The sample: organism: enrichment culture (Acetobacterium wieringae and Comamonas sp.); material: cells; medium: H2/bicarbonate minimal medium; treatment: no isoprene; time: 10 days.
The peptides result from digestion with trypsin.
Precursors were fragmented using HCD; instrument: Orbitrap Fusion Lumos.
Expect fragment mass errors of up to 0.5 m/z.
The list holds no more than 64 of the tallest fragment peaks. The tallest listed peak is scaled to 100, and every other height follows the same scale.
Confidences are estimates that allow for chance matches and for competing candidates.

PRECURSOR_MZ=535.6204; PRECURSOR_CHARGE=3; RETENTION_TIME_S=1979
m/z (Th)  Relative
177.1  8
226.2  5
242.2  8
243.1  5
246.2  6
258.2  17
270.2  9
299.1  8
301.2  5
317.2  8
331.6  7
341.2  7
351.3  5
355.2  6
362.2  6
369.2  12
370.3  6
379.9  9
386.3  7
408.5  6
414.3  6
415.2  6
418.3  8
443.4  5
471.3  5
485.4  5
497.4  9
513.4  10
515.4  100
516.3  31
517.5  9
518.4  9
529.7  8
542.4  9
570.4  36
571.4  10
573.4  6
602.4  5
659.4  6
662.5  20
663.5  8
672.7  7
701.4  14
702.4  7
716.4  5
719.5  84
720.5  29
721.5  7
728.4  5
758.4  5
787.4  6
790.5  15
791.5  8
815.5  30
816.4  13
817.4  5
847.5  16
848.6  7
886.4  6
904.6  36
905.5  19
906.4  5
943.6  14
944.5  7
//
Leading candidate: DKGIVGMGGAGFPTAVK
How sure: confident
Modifications: none | Bonds covered: 13 of 16 | Measured neutral mass: 1603.839 Da | Order not shown by the fragments: D1-G3, V16-K17
Explained peaks: 226.2 = b2-H2O, 246.2 = y2, 258.2 = y5^2, 301.2 = b3, 317.2 = y3, 379.9 = b8^2, 408.5 = b9^2, 414.3 = b4, 418.3 = y4, 485.4 = a5, 497.4 = y5-H2O or y16^3, 513.4 = b5, 515.4 = y5, 516.3 = y5 isotope, 529.7 = p-H2O^3, 542.4 = a6, 570.4 = b6, 571.4 = b6 isotope, 662.5 = y6, 663.5 = y6 isotope, 701.4 = b7, 719.5 = y7, 720.5 = y7 isotope, 758.4 = b8, 790.5 = y8, 791.5 = y8 isotope, 815.5 = b9, 816.4 = b9 isotope, 847.5 = y9, 848.6 = y9 isotope, 886.4 = b10, 904.6 = y10, 905.5 = y10 isotope, 943.6 = b11, 944.5 = b11 isotope